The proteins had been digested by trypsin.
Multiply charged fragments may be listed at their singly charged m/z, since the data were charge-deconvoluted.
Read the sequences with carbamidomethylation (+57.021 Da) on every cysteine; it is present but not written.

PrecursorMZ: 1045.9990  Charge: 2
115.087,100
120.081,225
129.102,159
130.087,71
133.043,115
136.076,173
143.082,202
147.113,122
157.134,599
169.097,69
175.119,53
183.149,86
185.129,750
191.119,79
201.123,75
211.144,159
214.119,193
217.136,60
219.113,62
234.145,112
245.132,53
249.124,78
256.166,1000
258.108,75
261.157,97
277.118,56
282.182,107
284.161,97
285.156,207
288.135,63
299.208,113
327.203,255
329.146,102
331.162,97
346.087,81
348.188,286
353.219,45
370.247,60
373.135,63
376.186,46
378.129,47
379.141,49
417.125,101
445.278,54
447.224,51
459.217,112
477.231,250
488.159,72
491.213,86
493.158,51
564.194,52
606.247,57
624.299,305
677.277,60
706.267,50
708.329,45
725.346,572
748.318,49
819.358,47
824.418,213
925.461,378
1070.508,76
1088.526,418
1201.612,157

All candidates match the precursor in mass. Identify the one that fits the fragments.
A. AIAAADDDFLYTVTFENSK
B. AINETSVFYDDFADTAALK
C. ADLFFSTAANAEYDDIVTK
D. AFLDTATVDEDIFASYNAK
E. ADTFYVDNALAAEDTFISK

Answer A: AIAAADDDFLYTVTFENSK. Matches (b and y ions) = 13 for A, 2 for B, 2 for C, 3 for D and 2 for E.

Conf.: 99%
Assigned peaks: 115.087 is int(AA-CO), 120.081 is imm(F), 129.102 is y1-H2O, 130.087 is y1-NH3, 136.076 is imm(Y), 143.082 is int(AA), 147.113 is y1, 157.134 is a2, 185.129 is b2, 201.123 is int(TV), 214.119 is int(AAA), 234.145 is y2, 249.124 is int(TF), 256.166 is b3, 258.108 is int(AAD), 277.118 is int(FE), 299.208 is a4, 327.203 is b4, 329.146 is int(AAAD), 331.162 is y3-NH3, 346.087 is int(DDD), 348.188 is y3, 373.135 is int(AADD), 376.186 is int(DFL), 378.129 is int(DDF), 417.125 is int(ADDD), 459.217 is y4-H2O, 477.231 is y4, 491.213 is int(DDFL), 493.158 is int(DDDF), 624.299 is y5, 725.346 is y6, 824.418 is y7, 925.461 is y8, 1070.508 is y9-H2O, 1088.526 is y9, 1201.612 is y10